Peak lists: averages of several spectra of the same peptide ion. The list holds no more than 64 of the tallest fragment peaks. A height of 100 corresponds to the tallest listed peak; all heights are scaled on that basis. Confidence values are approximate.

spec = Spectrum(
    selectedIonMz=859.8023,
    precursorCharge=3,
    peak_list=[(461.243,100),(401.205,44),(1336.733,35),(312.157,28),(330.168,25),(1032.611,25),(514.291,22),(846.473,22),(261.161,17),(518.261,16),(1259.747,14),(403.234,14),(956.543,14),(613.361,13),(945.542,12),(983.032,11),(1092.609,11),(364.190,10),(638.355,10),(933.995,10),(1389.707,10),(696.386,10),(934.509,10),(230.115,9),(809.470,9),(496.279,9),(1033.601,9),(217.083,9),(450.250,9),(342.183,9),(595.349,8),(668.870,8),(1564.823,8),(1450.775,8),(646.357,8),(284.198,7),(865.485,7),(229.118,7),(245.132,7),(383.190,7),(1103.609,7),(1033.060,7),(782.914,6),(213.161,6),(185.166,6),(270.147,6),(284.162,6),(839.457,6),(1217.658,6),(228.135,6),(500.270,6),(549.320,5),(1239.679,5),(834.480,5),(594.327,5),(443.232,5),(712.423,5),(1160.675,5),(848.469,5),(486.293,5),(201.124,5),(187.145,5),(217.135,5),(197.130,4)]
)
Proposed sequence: DTIALVVSTLNNPFFVSLKDGAQK (99%)
PTMs: none
Elemental formula: C117H189N29O36
Matched intensity: 52%
Organism: Escherichia coli
Stretches of unproven order: D1-T2, S8-T9, S17-L18, G21-K24
Peaks accounted for: 401.21: b4, 1336.73: y12, 312.16: b3-H2O, 330.17: b3, 514.29: b5, 846.47: y8, 518.26: y5, 403.23: y4, 613.36: b6, 945.54: y9, 983.03: y18 2+, 1092.61: y10, 496.28: b5-H2O, 217.08: b2, 342.18: LNN internal, 595.35: b6-H2O, 668.87: y12 2+, 1564.82: y14, 1450.78: y13, 646.36: y6, 284.20: ALV internal, 245.13: PF internal, 782.91: y14 2+, 213.16: LV internal, 185.17: LV-CO internal, 839.46: y15 2+, 228.14: LN internal, 1239.68: y11, 443.23: TLNN internal, 712.42: b7, 486.29: a5, 201.12: SL internal, 217.14: PF-CO internal

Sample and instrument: The sample was obtained from Escherichia coli. Fragmentation: HCD.